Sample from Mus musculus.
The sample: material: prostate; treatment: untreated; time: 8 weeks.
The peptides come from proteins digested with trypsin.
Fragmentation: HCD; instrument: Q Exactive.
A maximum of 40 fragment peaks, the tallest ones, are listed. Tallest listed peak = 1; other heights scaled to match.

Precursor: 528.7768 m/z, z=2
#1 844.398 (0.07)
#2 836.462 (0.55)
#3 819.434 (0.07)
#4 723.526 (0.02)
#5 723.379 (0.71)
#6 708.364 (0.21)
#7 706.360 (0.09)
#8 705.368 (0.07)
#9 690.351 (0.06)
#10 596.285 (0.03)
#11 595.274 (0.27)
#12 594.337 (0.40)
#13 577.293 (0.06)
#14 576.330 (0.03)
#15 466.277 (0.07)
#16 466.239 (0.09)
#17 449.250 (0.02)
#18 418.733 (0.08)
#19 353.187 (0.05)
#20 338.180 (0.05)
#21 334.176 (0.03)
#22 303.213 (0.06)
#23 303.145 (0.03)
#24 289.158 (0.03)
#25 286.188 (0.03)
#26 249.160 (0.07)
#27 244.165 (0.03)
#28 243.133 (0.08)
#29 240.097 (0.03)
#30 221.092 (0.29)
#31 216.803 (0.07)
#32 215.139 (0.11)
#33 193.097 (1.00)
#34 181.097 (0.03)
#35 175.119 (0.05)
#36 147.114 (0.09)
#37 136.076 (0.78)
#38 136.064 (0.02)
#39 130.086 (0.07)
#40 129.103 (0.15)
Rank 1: GYLEQYRK
Confidence: 0.99
Molecular formula: C48H73N13O14
Theoretical neutral mass: 1055.5400 Da
Precursor error: -0.9 ppm
Intensity explained: 78%
Bonds covered: 6 of 7
Residues the ladder does not order: G1-Y2
Annotated peaks: 193.097 = a2; 136.076 = Y immonium; 723.379 = y5; 836.462 = y6; 594.337 = y4; 221.092 = b2; 129.103 = y1-H2O; 215.139 = LE-CO internal; 147.114 = y1; 418.733 = y6++; 243.133 = LE internal; 819.434 = y6-NH3; 130.086 = y1-NH3; 705.368 = y5-H2O; 466.277 = y3; 303.213 = y2; 353.187 = y5-H2O++; 289.158 = y4-NH3++; 286.188 = y2-NH3; 334.176 = b3; 449.250 = y3-NH3